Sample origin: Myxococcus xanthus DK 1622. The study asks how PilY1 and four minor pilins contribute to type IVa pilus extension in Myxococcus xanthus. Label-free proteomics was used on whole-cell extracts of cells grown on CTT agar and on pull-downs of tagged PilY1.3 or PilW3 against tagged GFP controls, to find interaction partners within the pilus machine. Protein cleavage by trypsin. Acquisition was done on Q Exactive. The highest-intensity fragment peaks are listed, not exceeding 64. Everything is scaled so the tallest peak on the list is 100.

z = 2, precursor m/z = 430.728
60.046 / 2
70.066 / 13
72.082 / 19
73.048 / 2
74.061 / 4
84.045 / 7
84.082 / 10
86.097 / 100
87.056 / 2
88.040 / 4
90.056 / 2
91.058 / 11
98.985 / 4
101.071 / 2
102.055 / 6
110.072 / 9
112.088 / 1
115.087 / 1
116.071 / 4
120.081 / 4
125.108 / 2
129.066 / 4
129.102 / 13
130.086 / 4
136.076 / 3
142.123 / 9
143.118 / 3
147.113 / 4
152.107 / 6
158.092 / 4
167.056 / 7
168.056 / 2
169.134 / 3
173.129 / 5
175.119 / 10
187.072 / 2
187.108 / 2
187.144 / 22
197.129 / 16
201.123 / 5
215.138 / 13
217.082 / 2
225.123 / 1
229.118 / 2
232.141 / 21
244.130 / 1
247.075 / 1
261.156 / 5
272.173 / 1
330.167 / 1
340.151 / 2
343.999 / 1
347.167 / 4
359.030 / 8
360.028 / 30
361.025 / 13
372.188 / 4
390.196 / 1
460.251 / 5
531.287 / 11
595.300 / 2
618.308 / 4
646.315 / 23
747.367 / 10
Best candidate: LTDALDGR
Conf.: confident
Molecular formula: C35H61N11O14
Share of listed intensity explained: 52%
Cleavages seen: 7 of 7
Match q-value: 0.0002
Species: Myxococcus xanthus
Assignments:
60.046 / 2 n/a
70.066 / 13 n/a
72.082 / 19 n/a
73.048 / 2 n/a
74.061 / 4 immonium T
84.045 / 7 n/a
84.082 / 10 n/a
86.097 / 100 immonium L/I
87.056 / 2 n/a
88.040 / 4 immonium D
90.056 / 2 n/a
91.058 / 11 n/a
98.985 / 4 n/a
101.071 / 2 n/a
102.055 / 6 n/a
110.072 / 9 n/a
112.088 / 1 immonium R-NH3
115.087 / 1 n/a
116.071 / 4 n/a
120.081 / 4 n/a
125.108 / 2 n/a
129.066 / 4 n/a
129.102 / 13 n/a
130.086 / 4 n/a
136.076 / 3 n/a
142.123 / 9 n/a
143.118 / 3 n/a
147.113 / 4 n/a
152.107 / 6 n/a
158.092 / 4 y1-NH3
167.056 / 7 n/a
168.056 / 2 n/a
169.134 / 3 n/a
173.129 / 5 n/a
175.119 / 10 y1
187.072 / 2 int(DA)
187.108 / 2 n/a
187.144 / 22 a2
197.129 / 16 b2-H2O
201.123 / 5 int(LD-CO)
215.138 / 13 b2
217.082 / 2 int(TD)
225.123 / 1 n/a
229.118 / 2 int(LD)
232.141 / 21 y2
244.130 / 1 n/a
247.075 / 1 n/a
261.156 / 5 n/a
272.173 / 1 n/a
330.167 / 1 b3
340.151 / 2 n/a
343.999 / 1 n/a
347.167 / 4 y3
359.030 / 8 n/a
360.028 / 30 n/a
361.025 / 13 n/a
372.188 / 4 n/a
390.196 / 1 n/a
460.251 / 5 y4
531.287 / 11 y5
595.300 / 2 n/a
618.308 / 4 n/a
646.315 / 23 y6
747.367 / 10 y7